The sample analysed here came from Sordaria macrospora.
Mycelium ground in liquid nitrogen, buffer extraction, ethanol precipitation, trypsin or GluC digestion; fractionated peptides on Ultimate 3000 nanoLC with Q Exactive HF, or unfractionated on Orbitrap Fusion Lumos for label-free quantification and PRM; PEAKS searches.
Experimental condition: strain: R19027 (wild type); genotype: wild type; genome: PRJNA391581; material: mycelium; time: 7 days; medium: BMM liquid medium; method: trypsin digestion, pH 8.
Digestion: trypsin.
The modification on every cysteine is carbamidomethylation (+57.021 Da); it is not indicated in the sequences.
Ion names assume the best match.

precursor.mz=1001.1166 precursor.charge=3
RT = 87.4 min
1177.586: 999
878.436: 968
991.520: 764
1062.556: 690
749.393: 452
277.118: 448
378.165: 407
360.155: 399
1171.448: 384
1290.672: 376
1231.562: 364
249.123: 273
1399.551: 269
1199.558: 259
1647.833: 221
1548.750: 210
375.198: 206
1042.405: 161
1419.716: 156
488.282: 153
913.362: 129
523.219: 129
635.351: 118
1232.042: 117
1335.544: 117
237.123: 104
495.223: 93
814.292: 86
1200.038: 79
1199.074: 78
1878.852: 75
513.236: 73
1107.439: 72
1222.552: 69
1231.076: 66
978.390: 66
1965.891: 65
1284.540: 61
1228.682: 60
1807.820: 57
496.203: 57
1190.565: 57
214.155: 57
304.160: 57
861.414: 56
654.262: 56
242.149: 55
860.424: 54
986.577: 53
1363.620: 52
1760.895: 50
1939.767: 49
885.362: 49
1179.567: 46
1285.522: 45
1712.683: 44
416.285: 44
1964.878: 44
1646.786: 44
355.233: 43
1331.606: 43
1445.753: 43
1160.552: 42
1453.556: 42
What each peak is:
m/z 304.160: y2
m/z 375.198: y3
m/z 488.282: y4
m/z 635.351: y5
m/z 749.393: y6
m/z 878.436: y7
m/z 991.520: y8
m/z 1062.556: y9
m/z 1177.586: y10
m/z 1290.672: y11
m/z 1419.716: y12
m/z 1548.750: y13
m/z 1647.833: y14
m/z 277.118: b2
m/z 378.165: b3
m/z 1939.767: b17
m/z 860.424: y7-18
m/z 861.414: y7-17
m/z 1160.552: y10-17
m/z 1222.552: y22-17^2
m/z 360.155: b3-18
m/z 523.219: b4-18
m/z 249.123: a2
Peptide candidates:
1. FETYPGM[+15.9949]GHSACVEELDAIENFLAER [confident, 99%]
Precursor error: +0.3 ppm
Share of listed intensity explained: 66%
Bond coverage: 15 of 25
From protein: Acyl-protein thioesterase 1 (SMACR_05471, A0A8S8ZH91)
Location: 206-231
Taxon: Sordaria macrospora
Residues whose order the peaks leave open: F1-E2, Y4-C12, E25-R26